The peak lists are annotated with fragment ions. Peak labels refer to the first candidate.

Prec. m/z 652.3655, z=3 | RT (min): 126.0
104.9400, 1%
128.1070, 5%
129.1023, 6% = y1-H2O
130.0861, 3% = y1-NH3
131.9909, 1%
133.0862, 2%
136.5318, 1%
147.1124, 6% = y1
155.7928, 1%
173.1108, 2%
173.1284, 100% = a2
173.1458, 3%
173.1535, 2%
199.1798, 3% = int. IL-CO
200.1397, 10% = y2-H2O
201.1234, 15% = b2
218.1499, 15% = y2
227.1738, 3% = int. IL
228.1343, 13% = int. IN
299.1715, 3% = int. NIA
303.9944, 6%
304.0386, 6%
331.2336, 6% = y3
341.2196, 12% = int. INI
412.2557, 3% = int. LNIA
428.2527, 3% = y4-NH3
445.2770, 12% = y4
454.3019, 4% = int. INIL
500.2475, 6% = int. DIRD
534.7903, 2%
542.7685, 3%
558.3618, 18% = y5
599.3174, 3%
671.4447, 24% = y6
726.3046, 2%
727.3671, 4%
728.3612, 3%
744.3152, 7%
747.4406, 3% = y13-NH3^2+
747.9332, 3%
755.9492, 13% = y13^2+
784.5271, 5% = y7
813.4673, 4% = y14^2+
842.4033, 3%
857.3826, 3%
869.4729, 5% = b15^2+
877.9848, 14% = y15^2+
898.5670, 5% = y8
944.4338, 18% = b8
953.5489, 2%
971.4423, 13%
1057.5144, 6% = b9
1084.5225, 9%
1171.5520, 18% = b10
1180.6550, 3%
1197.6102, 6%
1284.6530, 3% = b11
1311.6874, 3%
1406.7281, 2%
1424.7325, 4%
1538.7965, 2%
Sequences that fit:
#1 SIEDIRDDINILLNIAK (99%)
Chemical formula: C85H147N23O29
Theoretical neutral mass: 1954.0735 Da
Cleavages seen: 12 of 16
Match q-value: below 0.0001
Source protein: DUF2443 domain-containing protein (HCBAA847_2337, A0AAI8QHZ7)
Location: 11-27
Species: Helicobacter cinaedi
Observed mass: 1954.075 Da
Stretches of unproven order: S1-I2, I5-D8

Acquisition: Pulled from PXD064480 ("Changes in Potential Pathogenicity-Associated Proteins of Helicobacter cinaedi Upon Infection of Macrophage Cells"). Species: Helicobacter cinaedi CCUG 18818 = ATCC BAA-847. The protease used was trypsin. Instrument of acquisition: Q Exactive HF.